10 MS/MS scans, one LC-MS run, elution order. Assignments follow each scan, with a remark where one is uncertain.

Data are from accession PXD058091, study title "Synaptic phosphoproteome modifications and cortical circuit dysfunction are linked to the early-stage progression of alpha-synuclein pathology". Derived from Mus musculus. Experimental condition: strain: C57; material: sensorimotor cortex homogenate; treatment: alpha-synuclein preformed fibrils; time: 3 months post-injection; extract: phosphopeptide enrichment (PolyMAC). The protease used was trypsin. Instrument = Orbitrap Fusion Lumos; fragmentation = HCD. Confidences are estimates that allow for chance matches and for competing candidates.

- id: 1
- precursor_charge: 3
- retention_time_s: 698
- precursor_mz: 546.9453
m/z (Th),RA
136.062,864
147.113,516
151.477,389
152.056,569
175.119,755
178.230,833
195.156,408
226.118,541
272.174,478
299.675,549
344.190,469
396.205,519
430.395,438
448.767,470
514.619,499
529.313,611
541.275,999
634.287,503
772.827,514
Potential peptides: no reliable match
Precursor neutral mass: 1637.814 Da

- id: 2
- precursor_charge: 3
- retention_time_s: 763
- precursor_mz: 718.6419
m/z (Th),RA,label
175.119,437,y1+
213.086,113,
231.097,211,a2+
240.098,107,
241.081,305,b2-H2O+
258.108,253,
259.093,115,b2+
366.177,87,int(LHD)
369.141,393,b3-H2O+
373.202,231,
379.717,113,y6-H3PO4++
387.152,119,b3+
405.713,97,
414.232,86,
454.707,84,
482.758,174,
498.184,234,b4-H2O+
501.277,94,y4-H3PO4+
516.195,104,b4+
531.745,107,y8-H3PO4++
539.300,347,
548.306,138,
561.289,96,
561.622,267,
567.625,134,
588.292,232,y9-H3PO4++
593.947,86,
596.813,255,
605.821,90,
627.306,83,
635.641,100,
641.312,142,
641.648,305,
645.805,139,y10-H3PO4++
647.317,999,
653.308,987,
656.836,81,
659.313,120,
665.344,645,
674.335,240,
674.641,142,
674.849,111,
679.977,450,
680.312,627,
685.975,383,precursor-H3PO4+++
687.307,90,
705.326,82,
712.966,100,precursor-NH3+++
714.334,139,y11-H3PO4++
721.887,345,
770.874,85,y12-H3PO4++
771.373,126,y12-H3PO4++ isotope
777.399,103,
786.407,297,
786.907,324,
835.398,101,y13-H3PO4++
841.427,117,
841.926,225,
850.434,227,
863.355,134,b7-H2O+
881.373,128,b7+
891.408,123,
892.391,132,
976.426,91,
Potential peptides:
1. EEQELHDIHS[+79.9663]TRS[+79.9663]KER [70%]
2. EEQELHDIHS[+79.9663]T[+79.9663]RSKER [20%]
3. EEQELHDIHST[+79.9663]RS[+79.9663]KER [5%]
Too few site-determining ions to place the modification firmly.
Precursor neutral mass: 2152.904 Da

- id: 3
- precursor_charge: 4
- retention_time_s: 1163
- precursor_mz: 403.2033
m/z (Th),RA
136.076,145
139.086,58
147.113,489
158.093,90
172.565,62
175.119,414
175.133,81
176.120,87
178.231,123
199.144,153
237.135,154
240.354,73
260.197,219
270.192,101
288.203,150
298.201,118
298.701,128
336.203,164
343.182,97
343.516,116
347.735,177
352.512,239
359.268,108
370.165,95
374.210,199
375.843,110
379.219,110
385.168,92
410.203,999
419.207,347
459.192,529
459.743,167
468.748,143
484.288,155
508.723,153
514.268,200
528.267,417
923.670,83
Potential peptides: not identified
Precursor neutral mass: 1608.784 Da

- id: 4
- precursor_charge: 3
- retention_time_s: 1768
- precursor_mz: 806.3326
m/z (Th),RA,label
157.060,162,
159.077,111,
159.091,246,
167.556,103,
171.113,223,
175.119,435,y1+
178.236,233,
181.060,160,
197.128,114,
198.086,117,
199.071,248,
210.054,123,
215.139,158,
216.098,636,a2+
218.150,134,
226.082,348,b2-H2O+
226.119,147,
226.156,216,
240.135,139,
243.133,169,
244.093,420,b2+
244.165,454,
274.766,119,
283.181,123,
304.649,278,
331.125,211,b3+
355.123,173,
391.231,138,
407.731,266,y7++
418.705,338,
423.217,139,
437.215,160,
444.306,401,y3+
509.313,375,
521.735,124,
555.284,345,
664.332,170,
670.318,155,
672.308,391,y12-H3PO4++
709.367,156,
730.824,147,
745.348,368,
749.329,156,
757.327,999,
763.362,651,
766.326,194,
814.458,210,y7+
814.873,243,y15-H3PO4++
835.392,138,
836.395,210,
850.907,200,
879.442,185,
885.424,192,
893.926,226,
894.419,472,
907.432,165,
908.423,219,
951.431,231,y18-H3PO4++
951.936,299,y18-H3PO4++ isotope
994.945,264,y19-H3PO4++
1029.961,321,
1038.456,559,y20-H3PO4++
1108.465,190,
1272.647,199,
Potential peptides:
1. NESSDSALGDSES[+79.9663]EDTGPDIRR [45%]
2. NESSDSALGDS[+79.9663]ESEDTGPDIRR [40%]
Too few site-determining ions to place the modification firmly.
Precursor neutral mass: 2415.976 Da

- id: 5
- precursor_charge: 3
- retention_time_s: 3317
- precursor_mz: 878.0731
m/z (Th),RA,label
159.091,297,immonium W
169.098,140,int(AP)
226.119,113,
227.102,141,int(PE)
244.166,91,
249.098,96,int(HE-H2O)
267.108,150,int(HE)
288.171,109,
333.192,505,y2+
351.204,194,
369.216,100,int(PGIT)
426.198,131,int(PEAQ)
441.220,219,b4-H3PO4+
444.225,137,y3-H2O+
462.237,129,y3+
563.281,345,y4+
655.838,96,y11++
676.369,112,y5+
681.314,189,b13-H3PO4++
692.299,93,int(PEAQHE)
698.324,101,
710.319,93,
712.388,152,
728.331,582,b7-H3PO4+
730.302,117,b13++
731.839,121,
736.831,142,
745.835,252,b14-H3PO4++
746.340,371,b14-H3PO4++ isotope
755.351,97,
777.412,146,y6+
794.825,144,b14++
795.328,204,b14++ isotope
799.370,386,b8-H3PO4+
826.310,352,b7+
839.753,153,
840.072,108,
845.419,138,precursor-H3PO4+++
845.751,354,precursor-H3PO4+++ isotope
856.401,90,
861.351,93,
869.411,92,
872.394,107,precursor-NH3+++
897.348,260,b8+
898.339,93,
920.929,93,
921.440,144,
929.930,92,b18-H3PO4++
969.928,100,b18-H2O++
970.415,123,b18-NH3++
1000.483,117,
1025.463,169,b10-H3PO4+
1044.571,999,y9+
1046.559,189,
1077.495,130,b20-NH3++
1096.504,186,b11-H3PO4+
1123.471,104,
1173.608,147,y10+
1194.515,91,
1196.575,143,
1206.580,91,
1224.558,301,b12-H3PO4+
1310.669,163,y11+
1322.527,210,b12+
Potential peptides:
1. RQSS[+79.9663]TADAPEAQHEPGITITEWK [50%]
2. RQS[+79.9663]STADAPEAQHEPGITITEWK [30%]
3. RQSST[+79.9663]ADAPEAQHEPGITITEWK [15%]
Too few site-determining ions to place the modification firmly.
Precursor neutral mass: 2631.197 Da

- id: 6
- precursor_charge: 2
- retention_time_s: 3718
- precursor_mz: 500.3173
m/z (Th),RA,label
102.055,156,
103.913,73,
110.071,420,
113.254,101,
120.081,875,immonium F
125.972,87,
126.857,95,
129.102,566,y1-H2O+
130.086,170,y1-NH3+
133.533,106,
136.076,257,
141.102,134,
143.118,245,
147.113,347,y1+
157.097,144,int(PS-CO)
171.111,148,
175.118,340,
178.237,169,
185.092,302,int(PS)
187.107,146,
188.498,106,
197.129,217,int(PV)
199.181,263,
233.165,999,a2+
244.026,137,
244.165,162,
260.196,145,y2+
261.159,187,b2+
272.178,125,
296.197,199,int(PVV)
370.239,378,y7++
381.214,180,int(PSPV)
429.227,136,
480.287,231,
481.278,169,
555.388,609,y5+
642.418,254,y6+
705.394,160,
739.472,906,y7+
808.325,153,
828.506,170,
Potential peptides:
1. FLPSPVVIK [90%]
Intensity explained: 60%; Bonds covered: 5 of 8; Precursor neutral mass: 998.620 Da

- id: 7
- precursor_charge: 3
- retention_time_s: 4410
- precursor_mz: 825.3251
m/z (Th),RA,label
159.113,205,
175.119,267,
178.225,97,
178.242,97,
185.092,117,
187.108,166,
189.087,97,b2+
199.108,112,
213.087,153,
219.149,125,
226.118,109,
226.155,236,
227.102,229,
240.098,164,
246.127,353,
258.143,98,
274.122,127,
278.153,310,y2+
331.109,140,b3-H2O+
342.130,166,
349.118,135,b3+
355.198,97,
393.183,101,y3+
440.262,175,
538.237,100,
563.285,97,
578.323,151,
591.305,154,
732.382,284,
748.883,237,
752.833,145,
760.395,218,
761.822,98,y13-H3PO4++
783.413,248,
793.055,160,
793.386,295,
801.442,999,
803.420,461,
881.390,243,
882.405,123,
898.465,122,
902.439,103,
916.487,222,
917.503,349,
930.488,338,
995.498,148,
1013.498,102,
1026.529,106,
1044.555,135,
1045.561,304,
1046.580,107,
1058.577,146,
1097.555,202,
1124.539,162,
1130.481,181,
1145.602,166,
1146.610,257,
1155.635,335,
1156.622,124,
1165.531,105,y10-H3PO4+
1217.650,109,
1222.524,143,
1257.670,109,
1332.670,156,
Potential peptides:
1. TSC[+57.0215]LYNDPEMS[+79.9663]SMEKDIDMK [45%]
2. TSC[+57.0215]LYNDPEMSS[+79.9663]MEKDIDMK [45%]
Too few site-determining ions to place the modification firmly.
Precursor neutral mass: 2472.953 Da
Likely interfering peptide: SVMDATQIAGLNC[+57.0215]LR, charge 2, m/z 824.91; its peaks: y1+ 175.12, b2+ 187.11, y6+ 732.38, y7+ 803.42, y9+ 1044.56, y10+ 1145.60

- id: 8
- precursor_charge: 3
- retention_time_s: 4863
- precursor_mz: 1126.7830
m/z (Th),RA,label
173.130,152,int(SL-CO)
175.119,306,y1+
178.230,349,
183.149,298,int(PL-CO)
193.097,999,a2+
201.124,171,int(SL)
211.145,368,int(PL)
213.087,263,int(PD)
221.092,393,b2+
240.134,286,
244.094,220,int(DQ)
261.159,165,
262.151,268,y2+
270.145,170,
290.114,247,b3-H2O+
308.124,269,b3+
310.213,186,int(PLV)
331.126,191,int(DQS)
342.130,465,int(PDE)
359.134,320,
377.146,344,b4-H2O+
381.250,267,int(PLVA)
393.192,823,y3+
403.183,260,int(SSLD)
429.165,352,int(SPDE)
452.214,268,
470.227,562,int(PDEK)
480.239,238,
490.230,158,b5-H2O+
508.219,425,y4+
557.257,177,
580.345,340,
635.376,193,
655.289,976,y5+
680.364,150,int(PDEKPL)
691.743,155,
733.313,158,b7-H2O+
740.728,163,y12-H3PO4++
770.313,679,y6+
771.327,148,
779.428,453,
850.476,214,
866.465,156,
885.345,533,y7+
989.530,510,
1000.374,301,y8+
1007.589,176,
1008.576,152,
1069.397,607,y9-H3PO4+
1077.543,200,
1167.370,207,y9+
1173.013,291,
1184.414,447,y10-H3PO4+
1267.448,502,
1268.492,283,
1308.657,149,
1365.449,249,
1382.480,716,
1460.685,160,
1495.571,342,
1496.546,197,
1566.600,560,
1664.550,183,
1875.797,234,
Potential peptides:
1. GYSSLDQSPDEKPLVALDT[+79.9663]DS[+79.9663]DDDFDMSR [70%]
2. GYSSLDQS[+79.9663]PDEKPLVALDTDS[+79.9663]DDDFDMSR [25%]
Too few site-determining ions to place the modification firmly.
Precursor neutral mass: 3377.327 Da

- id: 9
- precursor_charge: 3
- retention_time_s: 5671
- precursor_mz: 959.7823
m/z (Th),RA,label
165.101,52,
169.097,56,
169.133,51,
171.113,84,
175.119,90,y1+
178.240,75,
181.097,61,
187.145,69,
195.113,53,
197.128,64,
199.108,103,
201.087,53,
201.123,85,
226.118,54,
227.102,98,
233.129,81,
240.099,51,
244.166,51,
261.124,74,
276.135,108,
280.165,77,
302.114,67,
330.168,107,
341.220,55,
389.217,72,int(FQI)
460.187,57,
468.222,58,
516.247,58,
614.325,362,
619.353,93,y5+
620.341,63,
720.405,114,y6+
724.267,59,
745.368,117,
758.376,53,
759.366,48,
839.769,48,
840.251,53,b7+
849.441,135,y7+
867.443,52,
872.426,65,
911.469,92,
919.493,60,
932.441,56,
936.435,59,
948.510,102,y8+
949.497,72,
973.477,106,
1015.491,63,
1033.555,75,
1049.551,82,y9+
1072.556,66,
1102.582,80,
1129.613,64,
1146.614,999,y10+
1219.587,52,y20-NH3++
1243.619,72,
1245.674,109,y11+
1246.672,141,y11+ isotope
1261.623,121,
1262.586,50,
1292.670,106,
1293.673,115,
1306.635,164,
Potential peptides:
1. ASS[+79.9663]PC[+57.0215]QEFEQFQIVPTVETPYLAR [70%]
2. AS[+79.9663]SPC[+57.0215]QEFEQFQIVPTVETPYLAR [20%]
Too few site-determining ions to place the modification firmly.
Precursor neutral mass: 2876.325 Da

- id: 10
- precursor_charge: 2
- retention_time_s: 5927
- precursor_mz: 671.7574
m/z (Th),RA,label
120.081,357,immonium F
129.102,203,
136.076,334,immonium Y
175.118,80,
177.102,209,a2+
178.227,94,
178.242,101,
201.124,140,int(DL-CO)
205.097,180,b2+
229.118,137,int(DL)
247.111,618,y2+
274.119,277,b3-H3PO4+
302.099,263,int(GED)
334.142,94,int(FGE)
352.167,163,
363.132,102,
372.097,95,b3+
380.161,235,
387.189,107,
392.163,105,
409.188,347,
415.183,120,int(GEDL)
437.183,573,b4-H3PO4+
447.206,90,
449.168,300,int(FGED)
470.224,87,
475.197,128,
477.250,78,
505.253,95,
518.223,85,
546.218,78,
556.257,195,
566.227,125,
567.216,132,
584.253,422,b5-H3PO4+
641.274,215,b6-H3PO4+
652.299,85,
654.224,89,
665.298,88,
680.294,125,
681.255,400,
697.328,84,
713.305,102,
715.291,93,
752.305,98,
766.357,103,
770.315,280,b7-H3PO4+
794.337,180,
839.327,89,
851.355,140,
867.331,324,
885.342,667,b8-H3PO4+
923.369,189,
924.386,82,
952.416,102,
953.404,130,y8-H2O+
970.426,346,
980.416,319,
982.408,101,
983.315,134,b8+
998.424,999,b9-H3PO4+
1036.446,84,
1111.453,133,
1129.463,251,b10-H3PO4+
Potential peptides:
1. GFS[+79.9663]YFGEDLMP [99%]
Intensity explained: 53%; Bonds covered: 4 of 10; Precursor neutral mass: 1341.500 Da